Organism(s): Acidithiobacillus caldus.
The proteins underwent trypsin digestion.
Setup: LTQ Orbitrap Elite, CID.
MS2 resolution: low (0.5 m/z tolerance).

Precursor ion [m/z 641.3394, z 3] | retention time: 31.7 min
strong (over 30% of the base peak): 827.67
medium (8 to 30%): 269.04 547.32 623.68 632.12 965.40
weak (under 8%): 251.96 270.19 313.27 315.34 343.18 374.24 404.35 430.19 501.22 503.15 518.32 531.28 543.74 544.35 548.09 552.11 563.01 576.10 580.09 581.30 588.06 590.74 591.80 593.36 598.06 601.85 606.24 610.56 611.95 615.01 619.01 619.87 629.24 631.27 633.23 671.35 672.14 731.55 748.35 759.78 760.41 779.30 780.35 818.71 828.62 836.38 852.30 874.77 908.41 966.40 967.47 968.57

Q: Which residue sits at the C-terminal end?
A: Arginine, symbol R.

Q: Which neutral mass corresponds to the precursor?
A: It comes to 1920.996 Da, via (m/z − 1.00728) × 3.

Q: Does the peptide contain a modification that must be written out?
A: Negative.

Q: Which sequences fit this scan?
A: MHPSKPSAPAGISAESAKR
Estimated confidence: 99%

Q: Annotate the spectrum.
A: b2 269.04; b12^2 588.06; b13^2 631.27; y14^2 671.35; y17^2 827.67

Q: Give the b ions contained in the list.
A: b2, b12 and b13.

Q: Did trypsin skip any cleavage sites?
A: The count is 1, after K18.